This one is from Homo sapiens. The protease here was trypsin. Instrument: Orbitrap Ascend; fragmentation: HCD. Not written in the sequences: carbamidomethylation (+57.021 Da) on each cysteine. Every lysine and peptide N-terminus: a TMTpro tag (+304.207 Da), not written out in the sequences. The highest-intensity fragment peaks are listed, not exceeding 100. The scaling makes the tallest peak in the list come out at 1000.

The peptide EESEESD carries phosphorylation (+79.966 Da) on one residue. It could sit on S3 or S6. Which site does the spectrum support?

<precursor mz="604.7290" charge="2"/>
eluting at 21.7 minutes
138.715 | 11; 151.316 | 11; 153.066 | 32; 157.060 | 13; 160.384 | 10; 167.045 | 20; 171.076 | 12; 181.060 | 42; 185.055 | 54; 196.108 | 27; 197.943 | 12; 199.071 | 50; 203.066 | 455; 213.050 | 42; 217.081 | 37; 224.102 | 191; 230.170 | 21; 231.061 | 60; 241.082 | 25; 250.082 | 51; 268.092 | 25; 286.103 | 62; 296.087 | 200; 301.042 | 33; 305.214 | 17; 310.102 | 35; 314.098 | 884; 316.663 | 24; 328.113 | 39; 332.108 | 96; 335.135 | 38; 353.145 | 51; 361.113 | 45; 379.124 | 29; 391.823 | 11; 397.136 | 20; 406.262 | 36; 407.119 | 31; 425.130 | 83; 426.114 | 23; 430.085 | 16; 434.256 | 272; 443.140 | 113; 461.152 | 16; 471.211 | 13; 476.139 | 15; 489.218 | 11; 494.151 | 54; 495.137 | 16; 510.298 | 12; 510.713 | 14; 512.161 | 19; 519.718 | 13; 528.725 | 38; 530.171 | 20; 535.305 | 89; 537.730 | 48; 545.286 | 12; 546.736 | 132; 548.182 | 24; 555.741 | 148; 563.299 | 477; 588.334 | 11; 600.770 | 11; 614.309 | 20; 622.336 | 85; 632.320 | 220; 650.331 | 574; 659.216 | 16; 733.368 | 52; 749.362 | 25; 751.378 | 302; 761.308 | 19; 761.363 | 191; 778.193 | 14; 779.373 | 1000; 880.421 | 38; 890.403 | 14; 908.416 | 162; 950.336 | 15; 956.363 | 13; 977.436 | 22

Modification site S6, peptide EESEES(ph)D. Looking at b3 at 650.331, b4 at 779.373 and b5 at 908.416, the match is with S6, not with S3.

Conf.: 99%
Fragment matches: 199.071 int(ES-H2O), 203.066 y2-H3PO4, 217.081 int(ES), 301.042 y2, 305.214 intact tag, 332.108 y3-H3PO4, 406.262 a1, 430.085 y3, 434.256 b1, 461.152 y4-H3PO4, 535.305 a2, 545.286 b2-H2O, 548.182 y5-H3PO4, 555.741 precursor-H3PO4²⁺, 563.299 b2, 622.336 a3, 632.320 b3-H2O, 650.331 b3, 751.378 a4, 761.363 b4-H2O, 779.373 b4, 880.421 a5, 890.403 b5-H2O, 908.416 b5, 977.436 b6-H3PO4